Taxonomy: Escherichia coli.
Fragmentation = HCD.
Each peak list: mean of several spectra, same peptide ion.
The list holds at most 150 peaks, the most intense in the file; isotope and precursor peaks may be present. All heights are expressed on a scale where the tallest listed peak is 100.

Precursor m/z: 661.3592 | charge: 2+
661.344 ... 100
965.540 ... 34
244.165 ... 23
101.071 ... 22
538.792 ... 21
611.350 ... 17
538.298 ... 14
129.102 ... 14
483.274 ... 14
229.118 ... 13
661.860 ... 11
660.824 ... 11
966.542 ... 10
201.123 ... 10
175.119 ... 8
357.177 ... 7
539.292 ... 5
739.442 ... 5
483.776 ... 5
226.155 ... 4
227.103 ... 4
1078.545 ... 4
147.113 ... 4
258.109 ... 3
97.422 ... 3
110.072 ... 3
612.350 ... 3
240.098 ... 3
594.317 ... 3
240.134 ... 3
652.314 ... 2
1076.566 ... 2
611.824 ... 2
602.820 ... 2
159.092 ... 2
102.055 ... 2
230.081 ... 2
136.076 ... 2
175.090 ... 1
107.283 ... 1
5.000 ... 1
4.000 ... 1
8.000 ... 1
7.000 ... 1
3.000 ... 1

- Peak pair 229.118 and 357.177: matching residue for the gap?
  Gap 128.059: glutamine (Q), residue mass 128.059.

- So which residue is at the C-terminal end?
  K (lysine).

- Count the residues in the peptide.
  It contains 12 residues.

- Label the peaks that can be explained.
  147.113 = y1, 244.165 = y2, 611.350 = y6, 739.442 = y7, 965.540 = y9, 483.274 = y9++, 611.824 = y11++, 229.118 = b2, 357.177 = b3, 1078.545 = b10, 129.102 = y1-H2O, 226.155 = y2-H2O, 1076.566 = y10-NH3, 538.298 = y10-H2O++, 538.792 = y10-NH3++, 602.820 = y11-H2O++, 201.123 = a2, 227.103 = PE internal, 240.098 = EQ-H2O internal, 240.134 = PAA internal, 258.109 = EQ internal, 594.317 = PEKPAA internal, 101.071 = imm Q, 102.055 = imm E, 483.776 = y9++ M+1, 539.292 = y10-NH3++ M+1, 612.350 = y6 M+1, 966.542 = y9 M+1

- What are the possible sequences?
  VEQPEKPAAQPK (firm)